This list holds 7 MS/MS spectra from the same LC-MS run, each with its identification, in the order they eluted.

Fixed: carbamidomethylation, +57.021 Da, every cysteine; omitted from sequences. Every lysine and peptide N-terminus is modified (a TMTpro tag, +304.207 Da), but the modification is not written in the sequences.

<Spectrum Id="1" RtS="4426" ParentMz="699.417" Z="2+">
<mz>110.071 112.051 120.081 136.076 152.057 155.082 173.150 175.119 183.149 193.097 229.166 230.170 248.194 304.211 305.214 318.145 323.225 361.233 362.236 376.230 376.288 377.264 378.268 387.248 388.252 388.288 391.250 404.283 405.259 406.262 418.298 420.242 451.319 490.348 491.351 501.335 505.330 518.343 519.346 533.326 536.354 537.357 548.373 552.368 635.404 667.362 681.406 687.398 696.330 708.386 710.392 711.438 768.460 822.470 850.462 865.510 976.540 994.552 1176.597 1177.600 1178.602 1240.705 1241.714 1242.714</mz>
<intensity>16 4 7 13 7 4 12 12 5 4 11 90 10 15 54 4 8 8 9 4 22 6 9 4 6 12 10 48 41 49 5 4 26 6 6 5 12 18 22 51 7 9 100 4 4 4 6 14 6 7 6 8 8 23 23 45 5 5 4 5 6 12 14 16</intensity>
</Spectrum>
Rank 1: VEPGYPK [very high]
Calculated mass: 1396.8211 Da | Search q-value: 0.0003 | Source protein: Matrix metalloproteinase-14 (MMP14, P50281)
Fragment matches: 451.319 -> y1 | 548.373 -> y2 | 711.438 -> y3 | 768.460 -> y4 | 865.510 -> y5 | 994.552 -> y6 | 404.283 -> b1 | 533.326 -> b2 | 687.398 -> b4 | 850.462 -> b5 | 976.540 -> y6-18 | 376.288 -> a1 | 505.330 -> a2 | 822.470 -> a5 | 318.145 -> int. PGY | 136.076 -> imm Y | 305.214 -> cleaved tag

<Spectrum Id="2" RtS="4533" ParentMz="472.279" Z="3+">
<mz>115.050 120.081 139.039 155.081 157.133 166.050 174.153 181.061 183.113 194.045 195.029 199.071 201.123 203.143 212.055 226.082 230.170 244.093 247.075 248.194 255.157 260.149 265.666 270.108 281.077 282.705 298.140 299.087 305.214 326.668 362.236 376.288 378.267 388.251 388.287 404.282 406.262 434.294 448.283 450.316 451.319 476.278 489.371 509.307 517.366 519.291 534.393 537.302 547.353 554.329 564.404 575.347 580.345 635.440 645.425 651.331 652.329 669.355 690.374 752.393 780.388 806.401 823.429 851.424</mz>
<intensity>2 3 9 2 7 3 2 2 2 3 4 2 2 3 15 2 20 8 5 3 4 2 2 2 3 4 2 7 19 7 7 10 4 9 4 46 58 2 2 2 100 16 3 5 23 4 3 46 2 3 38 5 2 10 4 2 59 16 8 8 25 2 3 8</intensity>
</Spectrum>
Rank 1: TMDQALK [very high]
Calculated mass: 1413.8147 Da | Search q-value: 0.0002
Fragment matches: 451.319 -> y1 | 564.404 -> y2 | 282.705 -> y2^2+ | 635.440 -> y3 | 406.262 -> b1 | 537.302 -> b2 | 652.329 -> b3 | 780.388 -> b4 | 851.424 -> b5 | 434.294 -> y1-17 | 519.291 -> b2-18 | 378.267 -> a1 | 509.307 -> a2 | 752.393 -> a4 | 823.429 -> a5 | 244.093 -> int. DQ | 247.075 -> int. MD | 305.214 -> cleaved tag

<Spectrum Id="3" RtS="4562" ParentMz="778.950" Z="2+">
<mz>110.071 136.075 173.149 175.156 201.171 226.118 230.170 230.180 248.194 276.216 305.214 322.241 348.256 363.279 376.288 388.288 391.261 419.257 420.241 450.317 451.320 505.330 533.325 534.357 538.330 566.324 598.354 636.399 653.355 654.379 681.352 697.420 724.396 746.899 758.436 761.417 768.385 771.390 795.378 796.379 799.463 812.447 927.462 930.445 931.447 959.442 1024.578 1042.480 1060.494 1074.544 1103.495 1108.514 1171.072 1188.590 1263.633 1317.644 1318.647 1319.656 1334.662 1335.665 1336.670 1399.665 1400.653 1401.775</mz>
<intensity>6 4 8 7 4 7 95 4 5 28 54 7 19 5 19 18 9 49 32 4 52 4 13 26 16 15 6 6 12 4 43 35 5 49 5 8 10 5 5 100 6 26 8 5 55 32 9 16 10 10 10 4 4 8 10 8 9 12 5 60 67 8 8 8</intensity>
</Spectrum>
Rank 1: DLPQYGQK [high]
Calculated mass: 1555.8855 Da | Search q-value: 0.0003 | Source protein: Protein SCAI (SCAI, Q8N9R8)
Fragment matches: 451.320 -> y1 | 636.399 -> y3 | 799.463 -> y4 | 1024.578 -> y6 | 420.241 -> b1 | 533.325 -> b2 | 758.436 -> b4 | 505.330 -> a2 | 136.075 -> imm Y | 305.214 -> cleaved tag
Likely co-fragmented peptide: NFDDYM[Oxidation]K, charge 2, m/z 778.90; its peaks: 566.324 -> b2 | 598.354 -> y2 | 681.352 -> b3 | 761.417 -> y3 | 796.379 -> b4 | 959.442 -> b5

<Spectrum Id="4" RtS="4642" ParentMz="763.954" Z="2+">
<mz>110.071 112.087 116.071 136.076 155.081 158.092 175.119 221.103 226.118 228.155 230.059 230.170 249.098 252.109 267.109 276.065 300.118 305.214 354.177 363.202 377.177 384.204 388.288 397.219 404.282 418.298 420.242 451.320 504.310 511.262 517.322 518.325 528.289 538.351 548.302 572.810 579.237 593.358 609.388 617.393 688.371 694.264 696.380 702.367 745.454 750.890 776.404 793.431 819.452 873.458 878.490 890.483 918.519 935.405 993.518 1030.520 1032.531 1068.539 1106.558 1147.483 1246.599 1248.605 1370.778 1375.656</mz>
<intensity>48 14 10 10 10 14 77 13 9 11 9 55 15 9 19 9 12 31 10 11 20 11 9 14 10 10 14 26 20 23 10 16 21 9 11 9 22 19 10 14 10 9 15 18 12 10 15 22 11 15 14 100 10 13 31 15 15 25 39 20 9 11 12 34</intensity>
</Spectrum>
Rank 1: DQLSAVASK [high]
Calculated mass: 1525.8961 Da | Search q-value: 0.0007 | Source protein: COMM domain-containing protein 9 (COMMD9, Q9P000)
Fragment matches: 451.320 -> y1 | 538.351 -> y2 | 609.388 -> y3 | 420.242 -> b1 | 548.302 -> b2 | 819.452 -> b5 | 918.519 -> b6 | 305.214 -> cleaved tag

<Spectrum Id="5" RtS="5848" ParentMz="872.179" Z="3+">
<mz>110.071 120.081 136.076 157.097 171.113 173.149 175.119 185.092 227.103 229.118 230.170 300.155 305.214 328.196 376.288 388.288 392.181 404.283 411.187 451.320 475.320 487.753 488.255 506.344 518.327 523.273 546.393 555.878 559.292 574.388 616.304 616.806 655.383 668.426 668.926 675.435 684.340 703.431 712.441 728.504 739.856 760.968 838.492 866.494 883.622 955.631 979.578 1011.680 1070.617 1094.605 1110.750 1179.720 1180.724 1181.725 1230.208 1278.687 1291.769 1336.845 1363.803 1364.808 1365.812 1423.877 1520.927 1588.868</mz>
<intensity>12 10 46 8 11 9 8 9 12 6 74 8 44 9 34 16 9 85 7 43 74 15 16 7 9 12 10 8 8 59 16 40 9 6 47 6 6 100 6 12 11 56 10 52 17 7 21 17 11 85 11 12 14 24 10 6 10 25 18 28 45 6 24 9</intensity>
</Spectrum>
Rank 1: VAVEYLDPSPEVQKK [very high]
Calculated mass: 2613.5199 Da | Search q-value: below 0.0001 | Source protein: Mitotic checkpoint protein BUB3 (BUB3, O43684)
Fragment matches: 451.320 -> y1 | 883.622 -> y2 | 1011.680 -> y3 | 506.344 -> y3^2+ | 1110.750 -> y4 | 555.878 -> y4^2+ | 1336.845 -> y6 | 668.926 -> y6^2+ | 1423.877 -> y7 | 712.441 -> y7^2+ | 1520.927 -> y8 | 760.968 -> y8^2+ | 1070.617 -> y13^2+ | 404.283 -> b1 | 475.320 -> b2 | 574.388 -> b3 | 703.431 -> b4 | 866.494 -> b5 | 979.578 -> b6 | 1094.605 -> b7 | 1278.687 -> b9 | 376.288 -> a1 | 546.393 -> a3 | 675.435 -> a4 | 157.097 -> int. PS-28 | 171.113 -> int. AV | 185.092 -> int. PS | 227.103 -> int. PE | 229.118 -> int. VE | 300.155 -> int. AVE | 392.181 -> int. VEY | 411.187 -> int. PSPE | 136.076 -> imm Y | 305.214 -> cleaved tag

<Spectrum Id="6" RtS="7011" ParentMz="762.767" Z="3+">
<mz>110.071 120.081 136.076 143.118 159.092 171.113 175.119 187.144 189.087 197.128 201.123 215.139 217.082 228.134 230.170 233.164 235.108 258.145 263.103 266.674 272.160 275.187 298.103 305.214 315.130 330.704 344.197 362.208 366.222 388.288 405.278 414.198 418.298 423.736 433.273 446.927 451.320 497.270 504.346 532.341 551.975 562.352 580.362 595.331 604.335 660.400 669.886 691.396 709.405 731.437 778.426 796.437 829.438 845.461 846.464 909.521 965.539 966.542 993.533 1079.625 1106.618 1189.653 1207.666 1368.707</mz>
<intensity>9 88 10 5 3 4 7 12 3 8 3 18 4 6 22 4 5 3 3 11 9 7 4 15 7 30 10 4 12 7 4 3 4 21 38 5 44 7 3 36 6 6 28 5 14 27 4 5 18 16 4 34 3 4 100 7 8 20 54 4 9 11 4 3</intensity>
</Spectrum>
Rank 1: QVQADFITLGLSEEK [very high]
Calculated mass: 2285.2764 Da | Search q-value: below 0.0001 | Source protein: COMM domain-containing protein 7 (COMMD7, Q86VX2)
Fragment matches: 451.320 -> y1 | 580.362 -> y2 | 709.405 -> y3 | 796.437 -> y4 | 909.521 -> y5 | 966.542 -> y6 | 1079.625 -> y7 | 778.426 -> y11^2+ | 433.273 -> b1 | 532.341 -> b2 | 660.400 -> b3 | 731.437 -> b4 | 846.464 -> b5 | 993.533 -> b6 | 1106.618 -> b7 | 1207.666 -> b8 | 562.352 -> y2-18 | 691.396 -> y3-18 | 829.438 -> b5-17 | 1189.653 -> b8-18 | 405.278 -> a1 | 504.346 -> a2 | 965.539 -> a6 | 143.118 -> int. LG-28 | 171.113 -> int. LG | 187.144 -> int. IT-28 | 189.087 -> int. SE-28 | 197.128 -> int. IT-18 | 201.123 -> int. LS | 215.139 -> int. IT | 217.082 -> int. SE | 228.134 -> int. VQ | 235.108 -> int. DF-28 | 258.145 -> int. GLS | 263.103 -> int. DF | 272.160 -> int. TLG | 315.130 -> int. QAD | 344.197 -> int. FIT-18 | 362.208 -> int. FIT | 414.198 -> int. VQAD | 120.081 -> imm F | 305.214 -> cleaved tag

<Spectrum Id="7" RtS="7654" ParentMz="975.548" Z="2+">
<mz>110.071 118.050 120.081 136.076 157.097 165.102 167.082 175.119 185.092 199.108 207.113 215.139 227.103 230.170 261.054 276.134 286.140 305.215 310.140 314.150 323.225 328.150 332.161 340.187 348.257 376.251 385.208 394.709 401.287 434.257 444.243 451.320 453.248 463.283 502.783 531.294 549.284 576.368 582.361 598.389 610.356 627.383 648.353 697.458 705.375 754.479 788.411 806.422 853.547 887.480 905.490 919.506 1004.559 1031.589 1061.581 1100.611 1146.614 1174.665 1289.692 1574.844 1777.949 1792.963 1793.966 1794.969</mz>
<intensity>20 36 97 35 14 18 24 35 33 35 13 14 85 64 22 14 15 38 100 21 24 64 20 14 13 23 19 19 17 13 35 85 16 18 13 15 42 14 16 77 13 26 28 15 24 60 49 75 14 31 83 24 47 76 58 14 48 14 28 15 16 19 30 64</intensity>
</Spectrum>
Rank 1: ASLLDDYQLPEILR [very high]
Calculated mass: 1949.0794 Da | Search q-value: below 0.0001 | Source protein: ATP-dependent DNA/RNA helicase DHX36 (DHX36, Q9H2U1)
Fragment matches: 175.119 -> y1 | 401.287 -> y3 | 627.383 -> y5 | 1031.589 -> y8 | 1146.614 -> y9 | 1574.844 -> y13 | 376.251 -> b1 | 463.283 -> b2 | 576.368 -> b3 | 919.506 -> b6 | 610.356 -> y5-17 | 348.257 -> a1 | 136.076 -> imm Y | 305.215 -> cleaved tag
Likely co-fragmented peptide: EDVGTVVGIDLGTTYSCVGVFK, charge 3, m/z 975.52; its peaks: 451.320 -> y1 | 549.284 -> b2 | 598.389 -> y2 | 648.353 -> b3 | 697.458 -> y3 | 705.375 -> b4 | 754.479 -> y4 | 806.422 -> b5 | 853.547 -> y5 | 905.490 -> b6 | 1004.559 -> b7 | 1061.581 -> b8 | 1100.611 -> y7 | 1174.665 -> b9 | 1289.692 -> b10

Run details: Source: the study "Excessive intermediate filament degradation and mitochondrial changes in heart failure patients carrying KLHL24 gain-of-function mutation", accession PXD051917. Sample origin: Homo sapiens. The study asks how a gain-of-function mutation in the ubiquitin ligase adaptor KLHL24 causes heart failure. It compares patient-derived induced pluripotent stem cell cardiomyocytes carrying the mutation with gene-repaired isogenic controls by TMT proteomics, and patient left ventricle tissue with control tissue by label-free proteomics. enzyme=trypsin. Peptides were fragmented with HCD and the spectra were recorded on Orbitrap Exploris 480.